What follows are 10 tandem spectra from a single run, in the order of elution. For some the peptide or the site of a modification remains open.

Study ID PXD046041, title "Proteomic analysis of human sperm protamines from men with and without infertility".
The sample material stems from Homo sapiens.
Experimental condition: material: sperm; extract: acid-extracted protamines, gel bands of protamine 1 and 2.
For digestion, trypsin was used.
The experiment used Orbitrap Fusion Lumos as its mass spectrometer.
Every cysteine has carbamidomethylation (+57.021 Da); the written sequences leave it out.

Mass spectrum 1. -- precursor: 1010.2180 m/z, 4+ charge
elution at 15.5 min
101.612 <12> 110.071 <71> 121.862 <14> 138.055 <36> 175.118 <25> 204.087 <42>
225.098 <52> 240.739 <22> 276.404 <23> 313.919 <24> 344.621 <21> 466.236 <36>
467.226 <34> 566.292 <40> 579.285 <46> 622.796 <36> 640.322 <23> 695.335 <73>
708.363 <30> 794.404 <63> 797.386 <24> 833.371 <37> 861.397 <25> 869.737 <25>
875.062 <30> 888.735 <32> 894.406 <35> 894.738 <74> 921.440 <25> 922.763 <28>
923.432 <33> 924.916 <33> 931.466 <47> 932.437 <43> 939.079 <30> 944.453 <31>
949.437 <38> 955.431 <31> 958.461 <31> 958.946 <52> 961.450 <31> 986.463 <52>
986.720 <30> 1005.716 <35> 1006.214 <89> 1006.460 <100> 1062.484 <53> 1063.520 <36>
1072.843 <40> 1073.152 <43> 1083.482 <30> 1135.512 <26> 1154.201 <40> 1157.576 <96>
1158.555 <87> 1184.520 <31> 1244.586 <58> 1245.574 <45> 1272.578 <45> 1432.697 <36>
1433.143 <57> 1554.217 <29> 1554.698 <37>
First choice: SHEVYRQQ(deam)LHGQEQGHHGQEEQGLSPEHVEVYER
Probability correct: 35%
Runners-up: SHEVYRQ(deam)QLHGQEQGHHGQEEQGLSPEHVEVYER, 35%; SHEVYRQQLHGQ(deam)EQGHHGQEEQGLSPEHVEVYER, 10%; something else, 20%
The site of the modification is ambiguous.
Labelled peaks (best match):
101.612 <12> [?] 110.071 <71> [H immonium] 121.862 <14> [?] 138.055 <36> [?] 175.118 <25> [y1] 204.087 <42> [?]
225.098 <52> [b2] 240.739 <22> [?] 276.404 <23> [?] 313.919 <24> [?] 344.621 <21> [?] 466.236 <36> [y7^2]
467.226 <34> [y3] 566.292 <40> [y4] 579.285 <46> [y9^2] 622.796 <36> [y10^2] 640.322 <23> [b10^2] 695.335 <73> [y5]
708.363 <30> [?] 794.404 <63> [y6] 797.386 <24> [b13^2] 833.371 <37> [?] 861.397 <25> [b14^2] 869.737 <25> [?]
875.062 <30> [?] 888.735 <32> [?] 894.406 <35> [b23^3] 894.738 <74> [b23^3 13C] 921.440 <25> [?] 922.763 <28> [?]
923.432 <33> [?] 924.916 <33> [?] 931.466 <47> [y7] 932.437 <43> [?] 939.079 <30> [?] 944.453 <31> [?]
949.437 <38> [b16-18^2] 955.431 <31> [?] 958.461 <31> [b16^2] 958.946 <52> [?] 961.450 <31> [?] 986.463 <52> [?]
986.720 <30> [?] 1005.716 <35> [prec-18^4] 1006.214 <89> [?] 1006.460 <100> [?] 1062.484 <53> [?] 1063.520 <36> [?]
1072.843 <40> [?] 1073.152 <43> [?] 1083.482 <30> [?] 1135.512 <26> [?] 1154.201 <40> [?] 1157.576 <96> [y9]
1158.555 <87> [?] 1184.520 <31> [?] 1244.586 <58> [y10] 1245.574 <45> [b32^3] 1272.578 <45> [?] 1432.697 <36> [?]
1433.143 <57> [?] 1554.217 <29> [b27^2] 1554.698 <37> [?]

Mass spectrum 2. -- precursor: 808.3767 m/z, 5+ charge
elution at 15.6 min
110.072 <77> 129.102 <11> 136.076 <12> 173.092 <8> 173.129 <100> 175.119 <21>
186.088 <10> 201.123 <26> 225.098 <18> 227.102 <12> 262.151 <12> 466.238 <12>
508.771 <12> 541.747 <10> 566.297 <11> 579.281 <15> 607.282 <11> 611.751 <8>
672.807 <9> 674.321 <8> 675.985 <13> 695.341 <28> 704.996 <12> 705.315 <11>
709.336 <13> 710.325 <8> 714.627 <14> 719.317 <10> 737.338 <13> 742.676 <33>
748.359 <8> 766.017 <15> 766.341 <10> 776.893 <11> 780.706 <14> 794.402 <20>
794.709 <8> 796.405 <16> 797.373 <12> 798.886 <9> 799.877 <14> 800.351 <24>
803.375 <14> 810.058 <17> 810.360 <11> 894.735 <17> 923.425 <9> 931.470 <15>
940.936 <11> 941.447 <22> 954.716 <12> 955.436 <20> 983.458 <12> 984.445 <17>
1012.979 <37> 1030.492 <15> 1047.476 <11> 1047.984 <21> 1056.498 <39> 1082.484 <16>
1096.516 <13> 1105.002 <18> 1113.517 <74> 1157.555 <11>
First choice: SHEVYRQQ(deam)LHGQEQGHHGQEEQGLSPEHVEVYER
Probability correct: 20%
Runners-up: SHEVYRQQLHGQ(deam)EQGHHGQEEQGLSPEHVEVYER, 20%; SHEVYRQ(deam)QLHGQEQGHHGQEEQGLSPEHVEVYER, 15%; something else, 45%
Labelled peaks (best match):
110.072 <77> [H immonium] 129.102 <11> [?] 136.076 <12> [Y immonium] 173.092 <8> [?] 173.129 <100> [?] 175.119 <21> [y1]
186.088 <10> [?] 201.123 <26> [?] 225.098 <18> [b2] 227.102 <12> [?] 262.151 <12> [?] 466.238 <12> [y7^2]
508.771 <12> [?] 541.747 <10> [?] 566.297 <11> [y4] 579.281 <15> [y9^2] 607.282 <11> [?] 611.751 <8> [?]
672.807 <9> [?] 674.321 <8> [?] 675.985 <13> [?] 695.341 <28> [y5] 704.996 <12> [?] 705.315 <11> [?]
709.336 <13> [?] 710.325 <8> [?] 714.627 <14> [?] 719.317 <10> [?] 737.338 <13> [?] 742.676 <33> [?]
748.359 <8> [?] 766.017 <15> [?] 766.341 <10> [?] 776.893 <11> [?] 780.706 <14> [?] 794.402 <20> [y6]
794.709 <8> [?] 796.405 <16> [?] 797.373 <12> [b13^2] 798.886 <9> [?] 799.877 <14> [?] 800.351 <24> [?]
803.375 <14> [?] 810.058 <17> [?] 810.360 <11> [?] 894.735 <17> [?] 923.425 <9> [?] 931.470 <15> [y7]
940.936 <11> [?] 941.447 <22> [?] 954.716 <12> [?] 955.436 <20> [?] 983.458 <12> [?] 984.445 <17> [?]
1012.979 <37> [?] 1030.492 <15> [?] 1047.476 <11> [?] 1047.984 <21> [?] 1056.498 <39> [?] 1082.484 <16> [?]
1096.516 <13> [?] 1105.002 <18> [?] 1113.517 <74> [?] 1157.555 <11> [y9]

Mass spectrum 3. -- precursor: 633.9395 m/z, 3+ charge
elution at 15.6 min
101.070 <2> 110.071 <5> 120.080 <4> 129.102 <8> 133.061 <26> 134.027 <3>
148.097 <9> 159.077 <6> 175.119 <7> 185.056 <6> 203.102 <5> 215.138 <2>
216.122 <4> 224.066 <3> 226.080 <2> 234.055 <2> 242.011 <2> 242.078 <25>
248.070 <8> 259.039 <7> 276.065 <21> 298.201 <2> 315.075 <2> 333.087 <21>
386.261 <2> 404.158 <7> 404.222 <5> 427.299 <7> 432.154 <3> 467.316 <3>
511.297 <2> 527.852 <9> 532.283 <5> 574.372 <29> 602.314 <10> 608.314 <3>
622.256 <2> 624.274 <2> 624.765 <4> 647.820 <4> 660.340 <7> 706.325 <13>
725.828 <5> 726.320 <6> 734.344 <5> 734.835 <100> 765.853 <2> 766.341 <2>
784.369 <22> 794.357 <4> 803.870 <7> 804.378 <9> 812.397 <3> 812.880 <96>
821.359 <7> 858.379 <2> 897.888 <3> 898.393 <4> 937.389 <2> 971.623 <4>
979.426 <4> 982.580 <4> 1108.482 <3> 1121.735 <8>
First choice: DCGVGFREGTCGAQ(deam)TQR
Probability correct: 35%
Runners-up: something else, 65%
Labelled peaks:
101.070 <2> [Q immonium] 110.071 <5> [?] 120.080 <4> [F immonium] 129.102 <8> [?] 133.061 <26> [?] 134.027 <3> [?]
148.097 <9> [?] 159.077 <6> [internal GT] 175.119 <7> [y1] 185.056 <6> [?] 203.102 <5> [?] 215.138 <2> [?]
216.122 <4> [?] 224.066 <3> [?] 226.080 <2> [?] 234.055 <2> [?] 242.011 <2> [?] 242.078 <25> [?]
248.070 <8> [a2] 259.039 <7> [?] 276.065 <21> [b2] 298.201 <2> [?] 315.075 <2> [b3-18] 333.087 <21> [b3]
386.261 <2> [?] 404.158 <7> [a4] 404.222 <5> [y3] 427.299 <7> [?] 432.154 <3> [b4] 467.316 <3> [?]
511.297 <2> [?] 527.852 <9> [?] 532.283 <5> [?] 574.372 <29> [?] 602.314 <10> [?] 608.314 <3> [?]
622.256 <2> [?] 624.274 <2> [y11-17^2] 624.765 <4> [?] 647.820 <4> [?] 660.340 <7> [?] 706.325 <13> [y12^2]
725.828 <5> [y13-18^2] 726.320 <6> [y13-17^2] 734.344 <5> [?] 734.835 <100> [y13^2] 765.853 <2> [?] 766.341 <2> [?]
784.369 <22> [y14^2] 794.357 <4> [?] 803.870 <7> [y15-18^2] 804.378 <9> [y15-18^2 13C] 812.397 <3> [?] 812.880 <96> [y15^2]
821.359 <7> [y7] 858.379 <2> [?] 897.888 <3> [?] 898.393 <4> [?] 937.389 <2> [?] 971.623 <4> [?]
979.426 <4> [y9] 982.580 <4> [?] 1108.482 <3> [?] 1121.735 <8> [?]

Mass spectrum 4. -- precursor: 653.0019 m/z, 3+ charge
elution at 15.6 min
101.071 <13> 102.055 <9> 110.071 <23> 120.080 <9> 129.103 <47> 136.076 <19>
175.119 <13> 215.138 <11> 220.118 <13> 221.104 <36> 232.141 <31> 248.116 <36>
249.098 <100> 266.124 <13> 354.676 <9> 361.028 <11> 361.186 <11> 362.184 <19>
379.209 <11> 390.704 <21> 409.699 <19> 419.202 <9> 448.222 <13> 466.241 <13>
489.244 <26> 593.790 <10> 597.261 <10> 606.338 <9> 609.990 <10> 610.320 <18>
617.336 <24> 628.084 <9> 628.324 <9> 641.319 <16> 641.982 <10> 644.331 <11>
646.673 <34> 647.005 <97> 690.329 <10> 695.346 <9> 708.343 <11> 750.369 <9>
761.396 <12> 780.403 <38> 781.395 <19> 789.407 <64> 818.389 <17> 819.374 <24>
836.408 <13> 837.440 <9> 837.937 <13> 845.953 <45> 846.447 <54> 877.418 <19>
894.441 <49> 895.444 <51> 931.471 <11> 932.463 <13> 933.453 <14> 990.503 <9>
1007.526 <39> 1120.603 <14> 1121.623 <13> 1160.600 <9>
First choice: QHLGGSQQLLNYKQEGR selected as M+1
Probability correct: 90%
Molecular formula: C83H134N28O27
Protein's organism: Homo sapiens
Order taken from the database: G4-Q7
Labelled peaks:
101.071 <13> [a1] 102.055 <9> [E immonium] 110.071 <23> [H immonium] 120.080 <9> [?] 129.103 <47> [?] 136.076 <19> [Y immonium]
175.119 <13> [y1] 215.138 <11> [?] 220.118 <13> [?] 221.104 <36> [?] 232.141 <31> [y2] 248.116 <36> [b2-18]
249.098 <100> [b2-17] 266.124 <13> [b2] 354.676 <9> [b7^2] 361.028 <11> [?] 361.186 <11> [y3] 362.184 <19> [b3-17]
379.209 <11> [b3] 390.704 <21> [y6^2] 409.699 <19> [b8-18^2] 419.202 <9> [b4-17] 448.222 <13> [?] 466.241 <13> [b9-18^2]
489.244 <26> [y4] 593.790 <10> [?] 597.261 <10> [?] 606.338 <9> [?] 609.990 <10> [y16^3] 610.320 <18> [y16^3 13C]
617.336 <24> [y5] 628.084 <9> [?] 628.324 <9> [?] 641.319 <16> [?] 641.982 <10> [?] 644.331 <11> [?]
646.673 <34> [prec-18^3] 647.005 <97> [prec-17^3] 690.329 <10> [b7-18] 695.346 <9> [?] 708.343 <11> [b7] 750.369 <9> [?]
761.396 <12> [?] 780.403 <38> [y6] 781.395 <19> [?] 789.407 <64> [y14^2] 818.389 <17> [b8-18] 819.374 <24> [b8-17]
836.408 <13> [b8] 837.440 <9> [y15-17^2] 837.937 <13> [y15-17^2 13C] 845.953 <45> [y15^2] 846.447 <54> [?] 877.418 <19> [y7-17]
894.441 <49> [y7] 895.444 <51> [y7 13C] 931.471 <11> [b9-18] 932.463 <13> [b9-17] 933.453 <14> [?] 990.503 <9> [y8-17]
1007.526 <39> [y8] 1120.603 <14> [y9] 1121.623 <13> [?] 1160.600 <9> [?]

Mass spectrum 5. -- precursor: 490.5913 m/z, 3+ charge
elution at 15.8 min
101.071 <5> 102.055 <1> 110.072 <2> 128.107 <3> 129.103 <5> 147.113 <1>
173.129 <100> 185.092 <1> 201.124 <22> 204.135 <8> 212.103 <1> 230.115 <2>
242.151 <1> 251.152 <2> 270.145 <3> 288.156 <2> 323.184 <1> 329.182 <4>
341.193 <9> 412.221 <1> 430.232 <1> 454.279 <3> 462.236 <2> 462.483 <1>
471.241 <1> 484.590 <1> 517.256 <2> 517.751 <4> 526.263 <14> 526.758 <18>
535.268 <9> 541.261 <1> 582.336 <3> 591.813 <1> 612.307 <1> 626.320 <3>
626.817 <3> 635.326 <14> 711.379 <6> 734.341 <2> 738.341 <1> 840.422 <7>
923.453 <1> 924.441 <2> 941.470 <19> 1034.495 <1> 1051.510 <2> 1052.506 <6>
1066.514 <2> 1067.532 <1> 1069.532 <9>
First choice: SISIQTEEQIHGK
Probability correct: 99%
Molecular formula: C62H104N18O23
Protein's organism: Homo sapiens
Peptide ends: one end was not made by the enzyme
Order taken from the database: S1-I2
Labelled peaks:
101.071 <5> [Q immonium] 102.055 <1> [E immonium] 110.072 <2> [H immonium] 128.107 <3> [?] 129.103 <5> [y1-18] 147.113 <1> [y1]
173.129 <100> [a2] 185.092 <1> [?] 201.124 <22> [b2] 204.135 <8> [y2] 212.103 <1> [internal QT-18] 230.115 <2> [internal QT]
242.151 <1> [internal IQ] 251.152 <2> [internal IH] 270.145 <3> [b3-18] 288.156 <2> [b3] 323.184 <1> [y3-18] 329.182 <4> [internal SIQ]
341.193 <9> [y3] 412.221 <1> [?] 430.232 <1> [internal SIQT] 454.279 <3> [y4] 462.236 <2> [y8-18^2] 462.483 <1> [?]
471.241 <1> [y8^2] 484.590 <1> [prec-18^3] 517.256 <2> [?] 517.751 <4> [?] 526.263 <14> [y9-18^2] 526.758 <18> [y9-17^2]
535.268 <9> [y9^2] 541.261 <1> [?] 582.336 <3> [y5] 591.813 <1> [y10^2] 612.307 <1> [?] 626.320 <3> [y11-18^2]
626.817 <3> [y11-17^2] 635.326 <14> [y11^2] 711.379 <6> [y6] 734.341 <2> [?] 738.341 <1> [?] 840.422 <7> [y7]
923.453 <1> [y8-18] 924.441 <2> [y8-17] 941.470 <19> [y8] 1034.495 <1> [?] 1051.510 <2> [y9-18] 1052.506 <6> [y9-17]
1066.514 <2> [?] 1067.532 <1> [?] 1069.532 <9> [y9]

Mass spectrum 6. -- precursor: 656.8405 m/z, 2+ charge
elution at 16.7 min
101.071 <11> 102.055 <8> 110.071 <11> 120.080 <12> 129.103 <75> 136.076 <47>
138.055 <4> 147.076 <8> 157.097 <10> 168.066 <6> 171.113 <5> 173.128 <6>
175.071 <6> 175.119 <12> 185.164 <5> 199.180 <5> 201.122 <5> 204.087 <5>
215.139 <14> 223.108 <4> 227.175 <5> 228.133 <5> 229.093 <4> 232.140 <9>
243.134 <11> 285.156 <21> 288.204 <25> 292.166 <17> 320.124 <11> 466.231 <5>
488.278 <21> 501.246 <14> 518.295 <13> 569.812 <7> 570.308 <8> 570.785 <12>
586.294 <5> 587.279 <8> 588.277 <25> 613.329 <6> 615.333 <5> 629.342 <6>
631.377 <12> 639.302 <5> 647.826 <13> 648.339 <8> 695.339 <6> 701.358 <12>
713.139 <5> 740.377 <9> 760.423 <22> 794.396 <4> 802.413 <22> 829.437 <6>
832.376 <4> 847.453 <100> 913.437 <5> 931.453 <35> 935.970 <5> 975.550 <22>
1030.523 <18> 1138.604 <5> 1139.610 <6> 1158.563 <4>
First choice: SSYKSEITELR
Probability correct: 99%
Molecular formula: C56H93N15O21
Protein's organism: Homo sapiens
Peptide ends: one end was not made by the enzyme
Order taken from the database: T8-E9
Labelled peaks:
101.071 <11> [?] 102.055 <8> [E immonium] 110.071 <11> [?] 120.080 <12> [?] 129.103 <75> [?] 136.076 <47> [Y immonium]
138.055 <4> [?] 147.076 <8> [a2] 157.097 <10> [?] 168.066 <6> [?] 171.113 <5> [?] 173.128 <6> [?]
175.071 <6> [b2] 175.119 <12> [y1] 185.164 <5> [?] 199.180 <5> [?] 201.122 <5> [?] 204.087 <5> [?]
215.139 <14> [internal IT] 223.108 <4> [?] 227.175 <5> [?] 228.133 <5> [?] 229.093 <4> [?] 232.140 <9> [?]
243.134 <11> [internal EI] 285.156 <21> [?] 288.204 <25> [y2] 292.166 <17> [internal YK] 320.124 <11> [b3-18] 466.231 <5> [b4]
488.278 <21> [y8^2] 501.246 <14> [?] 518.295 <13> [y4] 569.812 <7> [y9^2] 570.308 <8> [?] 570.785 <12> [?]
586.294 <5> [?] 587.279 <8> [?] 588.277 <25> [?] 613.329 <6> [y10^2] 615.333 <5> [?] 629.342 <6> [?]
631.377 <12> [y5] 639.302 <5> [?] 647.826 <13> [?] 648.339 <8> [?] 695.339 <6> [?] 701.358 <12> [?]
713.139 <5> [?] 740.377 <9> [?] 760.423 <22> [y6] 794.396 <4> [?] 802.413 <22> [?] 829.437 <6> [y7-18]
832.376 <4> [?] 847.453 <100> [y7] 913.437 <5> [?] 931.453 <35> [?] 935.970 <5> [?] 975.550 <22> [y8]
1030.523 <18> [?] 1138.604 <5> [y9] 1139.610 <6> [y9 13C] 1158.563 <4> [?]

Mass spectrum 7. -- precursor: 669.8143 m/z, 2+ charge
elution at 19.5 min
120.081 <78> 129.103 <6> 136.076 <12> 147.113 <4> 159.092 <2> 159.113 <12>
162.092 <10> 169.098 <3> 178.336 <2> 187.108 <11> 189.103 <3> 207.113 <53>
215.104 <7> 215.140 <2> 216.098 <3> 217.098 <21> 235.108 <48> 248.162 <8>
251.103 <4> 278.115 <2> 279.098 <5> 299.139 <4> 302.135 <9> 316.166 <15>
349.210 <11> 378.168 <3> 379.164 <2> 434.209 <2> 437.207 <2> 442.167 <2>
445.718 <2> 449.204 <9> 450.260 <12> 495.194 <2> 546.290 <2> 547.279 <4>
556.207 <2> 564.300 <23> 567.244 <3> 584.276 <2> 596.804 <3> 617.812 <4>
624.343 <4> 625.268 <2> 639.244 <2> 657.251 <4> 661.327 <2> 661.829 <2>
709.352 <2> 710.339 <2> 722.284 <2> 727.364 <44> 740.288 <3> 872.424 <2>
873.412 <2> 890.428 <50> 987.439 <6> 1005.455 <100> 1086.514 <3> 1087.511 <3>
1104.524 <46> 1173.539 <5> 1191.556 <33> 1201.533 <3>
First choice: FSVDYYNTTTK
Probability correct: 99%
Molecular formula: C61H87N13O21
Protein's organism: Homo sapiens
Peptide ends: one end was not made by the enzyme
Order taken from the database: none
Labelled peaks:
120.081 <78> [F immonium] 129.103 <6> [y1-18] 136.076 <12> [Y immonium] 147.113 <4> [y1] 159.092 <2> [?] 159.113 <12> [internal SV-28]
162.092 <10> [?] 169.098 <3> [internal SV-18] 178.336 <2> [?] 187.108 <11> [internal SV] 189.103 <3> [?] 207.113 <53> [a2]
215.104 <7> [internal VD] 215.140 <2> [?] 216.098 <3> [internal NT] 217.098 <21> [b2-18] 235.108 <48> [b2] 248.162 <8> [y2]
251.103 <4> [internal DY-28] 278.115 <2> [internal YN] 279.098 <5> [internal DY] 299.139 <4> [?] 302.135 <9> [internal SVD] 316.166 <15> [b3-18]
349.210 <11> [y3] 378.168 <3> [internal VDY] 379.164 <2> [internal YNT] 434.209 <2> [?] 437.207 <2> [y7-17^2] 442.167 <2> [?]
445.718 <2> [y7^2] 449.204 <9> [b4] 450.260 <12> [y4] 495.194 <2> [?] 546.290 <2> [y5-18] 547.279 <4> [y5-17]
556.207 <2> [internal DYYN] 564.300 <23> [y5] 567.244 <3> [?] 584.276 <2> [?] 596.804 <3> [?] 617.812 <4> [?]
624.343 <4> [?] 625.268 <2> [?] 639.244 <2> [?] 657.251 <4> [?] 661.327 <2> [?] 661.829 <2> [?]
709.352 <2> [y6-18] 710.339 <2> [y6-17] 722.284 <2> [?] 727.364 <44> [y6] 740.288 <3> [?] 872.424 <2> [y7-18]
873.412 <2> [?] 890.428 <50> [y7] 987.439 <6> [y8-18] 1005.455 <100> [y8] 1086.514 <3> [y9-18] 1087.511 <3> [y9-18 13C]
1104.524 <46> [y9] 1173.539 <5> [y10-18] 1191.556 <33> [y10] 1201.533 <3> [?]

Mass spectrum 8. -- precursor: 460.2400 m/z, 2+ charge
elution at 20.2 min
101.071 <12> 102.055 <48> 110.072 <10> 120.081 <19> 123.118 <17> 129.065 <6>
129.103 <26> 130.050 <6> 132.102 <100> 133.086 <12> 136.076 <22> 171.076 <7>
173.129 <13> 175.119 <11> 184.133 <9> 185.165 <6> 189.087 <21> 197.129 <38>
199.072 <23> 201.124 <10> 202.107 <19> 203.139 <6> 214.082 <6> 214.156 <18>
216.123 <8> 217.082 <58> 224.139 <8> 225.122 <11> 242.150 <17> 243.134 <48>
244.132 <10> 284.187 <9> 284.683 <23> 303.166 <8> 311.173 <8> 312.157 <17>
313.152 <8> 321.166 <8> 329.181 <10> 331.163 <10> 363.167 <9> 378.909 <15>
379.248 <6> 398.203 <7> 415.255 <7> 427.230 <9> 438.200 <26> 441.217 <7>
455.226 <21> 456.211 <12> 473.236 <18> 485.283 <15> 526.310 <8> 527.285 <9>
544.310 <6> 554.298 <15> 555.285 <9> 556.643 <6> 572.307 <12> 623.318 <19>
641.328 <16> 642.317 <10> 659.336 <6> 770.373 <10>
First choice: QLSSGVSEI
Probability correct: 99%
Molecular formula: C38H66N10O16
Protein's organism: Homo sapiens
Peptide ends: one end was not made by the enzyme
Order taken from the database: Q1-L2, S4-G5
Labelled peaks:
101.071 <12> [a1] 102.055 <48> [E immonium] 110.072 <10> [?] 120.081 <19> [?] 123.118 <17> [?] 129.065 <6> [?]
129.103 <26> [?] 130.050 <6> [?] 132.102 <100> [y1] 133.086 <12> [?] 136.076 <22> [?] 171.076 <7> [?]
173.129 <13> [?] 175.119 <11> [?] 184.133 <9> [?] 185.165 <6> [?] 189.087 <21> [?] 197.129 <38> [?]
199.072 <23> [?] 201.124 <10> [?] 202.107 <19> [?] 203.139 <6> [?] 214.082 <6> [?] 214.156 <18> [a2]
216.123 <8> [?] 217.082 <58> [?] 224.139 <8> [b2-18] 225.122 <11> [b2-17] 242.150 <17> [b2] 243.134 <48> [y2-18]
244.132 <10> [?] 284.187 <9> [?] 284.683 <23> [?] 303.166 <8> [?] 311.173 <8> [b3-18] 312.157 <17> [b3-17]
313.152 <8> [?] 321.166 <8> [?] 329.181 <10> [b3] 331.163 <10> [internal SSGV] 363.167 <9> [?] 378.909 <15> [?]
379.248 <6> [?] 398.203 <7> [b4-18] 415.255 <7> [?] 427.230 <9> [?] 438.200 <26> [?] 441.217 <7> [?]
455.226 <21> [b5-18] 456.211 <12> [b5-17] 473.236 <18> [b5] 485.283 <15> [?] 526.310 <8> [?] 527.285 <9> [?]
544.310 <6> [a6] 554.298 <15> [b6-18] 555.285 <9> [b6-17] 556.643 <6> [?] 572.307 <12> [b6] 623.318 <19> [?]
641.328 <16> [b7-18] 642.317 <10> [b7-17] 659.336 <6> [b7] 770.373 <10> [b8-18]

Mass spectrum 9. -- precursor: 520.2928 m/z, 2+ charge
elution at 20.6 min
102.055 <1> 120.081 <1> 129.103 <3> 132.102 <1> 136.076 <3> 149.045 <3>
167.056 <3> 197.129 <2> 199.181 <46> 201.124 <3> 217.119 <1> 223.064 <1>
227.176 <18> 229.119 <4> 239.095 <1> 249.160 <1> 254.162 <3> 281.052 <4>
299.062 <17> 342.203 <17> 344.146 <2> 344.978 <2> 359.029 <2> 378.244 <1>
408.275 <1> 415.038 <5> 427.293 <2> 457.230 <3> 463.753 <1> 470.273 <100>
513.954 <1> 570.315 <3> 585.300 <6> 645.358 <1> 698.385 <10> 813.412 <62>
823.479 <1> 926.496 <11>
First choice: LLDLDPRPT
Probability correct: 99%
Molecular formula: C46H78N12O15
Protein's organism: Homo sapiens
Peptide ends: one end was not made by the enzyme
Order taken from the database: P6-R7, P8-T9
Labelled peaks:
102.055 <1> [y1-18] 120.081 <1> [?] 129.103 <3> [?] 132.102 <1> [?] 136.076 <3> [?] 149.045 <3> [?]
167.056 <3> [?] 197.129 <2> [?] 199.181 <46> [a2] 201.124 <3> [internal LD-28] 217.119 <1> [y2] 223.064 <1> [?]
227.176 <18> [b2] 229.119 <4> [internal LD] 239.095 <1> [?] 249.160 <1> [?] 254.162 <3> [internal PR] 281.052 <4> [?]
299.062 <17> [?] 342.203 <17> [b3] 344.146 <2> [internal DLD] 344.978 <2> [?] 359.029 <2> [?] 378.244 <1> [?]
408.275 <1> [?] 415.038 <5> [?] 427.293 <2> [?] 457.230 <3> [internal LDLD] 463.753 <1> [y8^2] 470.273 <100> [y4]
513.954 <1> [?] 570.315 <3> [b5] 585.300 <6> [y5] 645.358 <1> [?] 698.385 <10> [y6] 813.412 <62> [y7]
823.479 <1> [?] 926.496 <11> [y8]

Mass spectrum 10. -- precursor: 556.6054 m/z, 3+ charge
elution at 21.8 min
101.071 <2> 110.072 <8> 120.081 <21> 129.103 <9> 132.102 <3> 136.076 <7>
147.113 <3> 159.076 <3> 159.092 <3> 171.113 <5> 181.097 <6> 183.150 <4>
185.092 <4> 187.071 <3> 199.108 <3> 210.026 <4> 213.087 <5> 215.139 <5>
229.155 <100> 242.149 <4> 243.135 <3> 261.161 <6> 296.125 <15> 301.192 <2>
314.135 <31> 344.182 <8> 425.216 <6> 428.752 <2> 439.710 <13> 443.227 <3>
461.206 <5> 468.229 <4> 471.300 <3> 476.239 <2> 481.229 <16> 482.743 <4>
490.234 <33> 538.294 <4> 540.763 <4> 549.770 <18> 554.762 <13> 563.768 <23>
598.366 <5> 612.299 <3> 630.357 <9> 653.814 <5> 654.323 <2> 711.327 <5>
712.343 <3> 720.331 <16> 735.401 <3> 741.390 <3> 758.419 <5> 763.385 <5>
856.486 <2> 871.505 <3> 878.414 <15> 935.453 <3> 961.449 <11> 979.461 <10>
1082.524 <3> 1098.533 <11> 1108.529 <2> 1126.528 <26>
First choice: HGDRSPIDTFPTDPI
Probability correct: 99%
Molecular formula: C73H110N20O25
Protein's organism: Homo sapiens
Peptide ends: one end was not made by the enzyme
Order taken from the database: H1-I7
Labelled peaks:
101.071 <2> [?] 110.072 <8> [H immonium] 120.081 <21> [F immonium] 129.103 <9> [?] 132.102 <3> [y1] 136.076 <7> [?]
147.113 <3> [?] 159.076 <3> [?] 159.092 <3> [?] 171.113 <5> [internal PT-28] 181.097 <6> [internal PT-18] 183.150 <4> [?]
185.092 <4> [internal SP] 187.071 <3> [?] 199.108 <3> [internal PT] 210.026 <4> [?] 213.087 <5> [internal DP] 215.139 <5> [?]
229.155 <100> [y2] 242.149 <4> [?] 243.135 <3> [?] 261.161 <6> [?] 296.125 <15> [internal PTD-18] 301.192 <2> [?]
314.135 <31> [internal PTD] 344.182 <8> [y3] 425.216 <6> [?] 428.752 <2> [?] 439.710 <13> [b8^2] 443.227 <3> [?]
461.206 <5> [internal DTFP] 468.229 <4> [?] 471.300 <3> [?] 476.239 <2> [?] 481.229 <16> [b9-18^2] 482.743 <4> [?]
490.234 <33> [b9^2] 538.294 <4> [?] 540.763 <4> [?] 549.770 <18> [?] 554.762 <13> [b10-18^2] 563.768 <23> [b10^2]
598.366 <5> [?] 612.299 <3> [b11^2] 630.357 <9> [?] 653.814 <5> [b12-18^2] 654.323 <2> [?] 711.327 <5> [b13-18^2]
712.343 <3> [?] 720.331 <16> [b13^2] 735.401 <3> [?] 741.390 <3> [?] 758.419 <5> [?] 763.385 <5> [b7]
856.486 <2> [?] 871.505 <3> [?] 878.414 <15> [b8] 935.453 <3> [?] 961.449 <11> [b9-18] 979.461 <10> [b9]
1082.524 <3> [?] 1098.533 <11> [a10] 1108.529 <2> [?] 1126.528 <26> [b10]